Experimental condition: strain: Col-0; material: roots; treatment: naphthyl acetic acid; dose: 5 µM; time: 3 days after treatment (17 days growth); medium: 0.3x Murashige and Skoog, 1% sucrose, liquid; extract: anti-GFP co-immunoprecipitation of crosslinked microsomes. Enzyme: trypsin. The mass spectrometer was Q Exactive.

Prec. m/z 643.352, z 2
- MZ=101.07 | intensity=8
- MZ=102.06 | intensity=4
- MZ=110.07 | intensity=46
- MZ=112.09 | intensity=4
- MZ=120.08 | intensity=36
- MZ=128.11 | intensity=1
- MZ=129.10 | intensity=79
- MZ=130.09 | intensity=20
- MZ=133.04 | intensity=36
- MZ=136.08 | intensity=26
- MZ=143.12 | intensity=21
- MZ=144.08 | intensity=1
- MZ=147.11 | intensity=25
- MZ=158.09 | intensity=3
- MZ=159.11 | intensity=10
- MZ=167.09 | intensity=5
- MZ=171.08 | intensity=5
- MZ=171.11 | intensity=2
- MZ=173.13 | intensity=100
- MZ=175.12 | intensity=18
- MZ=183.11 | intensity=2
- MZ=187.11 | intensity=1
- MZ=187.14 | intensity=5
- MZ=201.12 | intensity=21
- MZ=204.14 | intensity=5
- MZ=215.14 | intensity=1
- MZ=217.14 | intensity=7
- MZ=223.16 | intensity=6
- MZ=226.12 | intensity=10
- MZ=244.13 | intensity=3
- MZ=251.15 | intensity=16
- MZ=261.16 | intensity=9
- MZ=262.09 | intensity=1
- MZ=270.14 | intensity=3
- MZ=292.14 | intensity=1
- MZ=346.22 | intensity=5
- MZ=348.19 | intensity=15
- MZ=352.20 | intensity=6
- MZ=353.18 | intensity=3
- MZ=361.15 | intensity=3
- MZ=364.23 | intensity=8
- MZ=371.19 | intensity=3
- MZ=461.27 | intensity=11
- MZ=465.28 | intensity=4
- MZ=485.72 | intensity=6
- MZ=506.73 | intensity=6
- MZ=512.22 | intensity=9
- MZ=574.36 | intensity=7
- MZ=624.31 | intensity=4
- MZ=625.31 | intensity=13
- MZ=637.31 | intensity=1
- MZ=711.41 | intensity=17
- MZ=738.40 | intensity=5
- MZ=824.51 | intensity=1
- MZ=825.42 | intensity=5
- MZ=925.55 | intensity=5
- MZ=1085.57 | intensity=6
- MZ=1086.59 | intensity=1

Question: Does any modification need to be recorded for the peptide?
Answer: Yes. The peptide carries the following: carbamidomethylation on C3.

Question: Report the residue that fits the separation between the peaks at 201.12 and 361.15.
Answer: Spacing 160.03 -> cysteine (C) with carbamidomethylation, residue mass 160.03.

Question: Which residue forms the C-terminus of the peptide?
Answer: Lysine, symbol K.

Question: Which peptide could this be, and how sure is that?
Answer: {"SLC[Carbamidomethyl]TIHLLSNK": 0.99}

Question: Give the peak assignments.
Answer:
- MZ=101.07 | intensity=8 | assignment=?
- MZ=102.06 | intensity=4 | assignment=?
- MZ=110.07 | intensity=46 | assignment=immonium H
- MZ=112.09 | intensity=4 | assignment=?
- MZ=120.08 | intensity=36 | assignment=?
- MZ=128.11 | intensity=1 | assignment=?
- MZ=129.10 | intensity=79 | assignment=y1-18
- MZ=130.09 | intensity=20 | assignment=y1-17
- MZ=133.04 | intensity=36 | assignment=immonium C(cam)
- MZ=136.08 | intensity=26 | assignment=?
- MZ=143.12 | intensity=21 | assignment=?
- MZ=144.08 | intensity=1 | assignment=?
- MZ=147.11 | intensity=25 | assignment=y1
- MZ=158.09 | intensity=3 | assignment=?
- MZ=159.11 | intensity=10 | assignment=?
- MZ=167.09 | intensity=5 | assignment=?
- MZ=171.08 | intensity=5 | assignment=?
- MZ=171.11 | intensity=2 | assignment=?
- MZ=173.13 | intensity=100 | assignment=a2
- MZ=175.12 | intensity=18 | assignment=?
- MZ=183.11 | intensity=2 | assignment=b2-18
- MZ=187.11 | intensity=1 | assignment=?
- MZ=187.14 | intensity=5 | assignment=int(TI-28)
- MZ=201.12 | intensity=21 | assignment=b2
- MZ=204.14 | intensity=5 | assignment=?
- MZ=215.14 | intensity=1 | assignment=int(TI)
- MZ=217.14 | intensity=7 | assignment=?
- MZ=223.16 | intensity=6 | assignment=int(IH-28)
- MZ=226.12 | intensity=10 | assignment=?
- MZ=244.13 | intensity=3 | assignment=y2-17
- MZ=251.15 | intensity=16 | assignment=int(IH)
- MZ=261.16 | intensity=9 | assignment=y2
- MZ=262.09 | intensity=1 | assignment=int(C[Carbamidomethyl]T)
- MZ=270.14 | intensity=3 | assignment=?
- MZ=292.14 | intensity=1 | assignment=?
- MZ=346.22 | intensity=5 | assignment=?
- MZ=348.19 | intensity=15 | assignment=y3
- MZ=352.20 | intensity=6 | assignment=int(TIH)
- MZ=353.18 | intensity=3 | assignment=?
- MZ=361.15 | intensity=3 | assignment=b3
- MZ=364.23 | intensity=8 | assignment=int(IHL)
- MZ=371.19 | intensity=3 | assignment=?
- MZ=461.27 | intensity=11 | assignment=y4
- MZ=465.28 | intensity=4 | assignment=int(TIHL)
- MZ=485.72 | intensity=6 | assignment=?
- MZ=506.73 | intensity=6 | assignment=?
- MZ=512.22 | intensity=9 | assignment=int(C[Carbamidomethyl]TIH)
- MZ=574.36 | intensity=7 | assignment=y5
- MZ=624.31 | intensity=4 | assignment=?
- MZ=625.31 | intensity=13 | assignment=?
- MZ=637.31 | intensity=1 | assignment=?
- MZ=711.41 | intensity=17 | assignment=y6
- MZ=738.40 | intensity=5 | assignment=?
- MZ=824.51 | intensity=1 | assignment=y7
- MZ=825.42 | intensity=5 | assignment=b7
- MZ=925.55 | intensity=5 | assignment=y8
- MZ=1085.57 | intensity=6 | assignment=y9
- MZ=1086.59 | intensity=1 | assignment=?

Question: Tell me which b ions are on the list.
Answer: b2, b3 and b7.